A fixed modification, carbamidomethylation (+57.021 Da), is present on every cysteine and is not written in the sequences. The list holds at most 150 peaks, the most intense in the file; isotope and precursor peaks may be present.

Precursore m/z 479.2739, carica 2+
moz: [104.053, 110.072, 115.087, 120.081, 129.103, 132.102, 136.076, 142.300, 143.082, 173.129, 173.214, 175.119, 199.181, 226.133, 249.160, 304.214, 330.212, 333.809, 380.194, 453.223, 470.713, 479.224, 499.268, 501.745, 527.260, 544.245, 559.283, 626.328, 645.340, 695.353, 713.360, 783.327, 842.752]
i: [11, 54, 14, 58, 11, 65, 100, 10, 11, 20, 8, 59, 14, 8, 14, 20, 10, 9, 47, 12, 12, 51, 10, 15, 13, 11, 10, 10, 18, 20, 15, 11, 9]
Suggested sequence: LEHFVSIL [99%]
Mods: none | Theoretical neutral mass: 956.5331 Da | Precursor mass error: +0.1 ppm | Share of listed intensity explained: 38% | Bond coverage: 5 of 7 | Taxon: Homo sapiens | Residues the ladder does not order: L1-H3
Explained peaks:
110.072	H immonium
120.081	F immonium
132.102	y1
380.194	b3
499.268	a4
527.260	b4
626.328	b5
695.353	b6-18
713.360	b6

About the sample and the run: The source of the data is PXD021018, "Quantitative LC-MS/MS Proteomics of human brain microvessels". The biological source of the sample is Homo sapiens. Sample details: material: brain microvessels; extract: tryptic peptides (FASP). Proteins were cut into peptides with trypsin. Spectra were recorded on Q Exactive HF using HCD fragmentation.